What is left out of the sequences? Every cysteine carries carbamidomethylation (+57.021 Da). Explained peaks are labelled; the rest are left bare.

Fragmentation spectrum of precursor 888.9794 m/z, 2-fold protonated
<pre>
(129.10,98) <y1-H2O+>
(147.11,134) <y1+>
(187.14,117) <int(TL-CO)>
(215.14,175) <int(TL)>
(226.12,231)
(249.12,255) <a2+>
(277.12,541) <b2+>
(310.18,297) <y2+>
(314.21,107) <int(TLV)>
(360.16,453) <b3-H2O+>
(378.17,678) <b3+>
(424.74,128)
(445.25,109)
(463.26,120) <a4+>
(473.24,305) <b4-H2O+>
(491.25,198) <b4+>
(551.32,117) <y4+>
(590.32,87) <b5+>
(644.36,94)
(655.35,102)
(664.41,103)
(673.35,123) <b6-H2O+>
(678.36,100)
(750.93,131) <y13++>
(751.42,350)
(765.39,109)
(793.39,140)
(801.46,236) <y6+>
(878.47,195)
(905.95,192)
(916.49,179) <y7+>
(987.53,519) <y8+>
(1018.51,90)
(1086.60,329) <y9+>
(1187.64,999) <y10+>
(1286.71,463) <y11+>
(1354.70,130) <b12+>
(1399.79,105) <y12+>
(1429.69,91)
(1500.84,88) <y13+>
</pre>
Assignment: FETLVTVADHLQIYK 99%
Chemical formula: C83H129N19O24 | Calculated mass: 1775.9458 Da | Error: -0.9 ppm | Matched intensity: 77% | Backbone bonds with an ion: 12 of 14 | Source protein: Glutamine synthetase (glnA, A0A3G8M7X7) | Location: 226-240 | Observed mass: 1775.944 Da | Order not fixed by the main ion series: F1-E2, H10-L11

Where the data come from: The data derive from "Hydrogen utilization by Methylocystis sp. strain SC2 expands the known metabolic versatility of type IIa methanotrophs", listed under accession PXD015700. The sample was sourced from Methylocystis hydrogenophila. Proteolysis was carried out with trypsin. Data acquired on Q Exactive.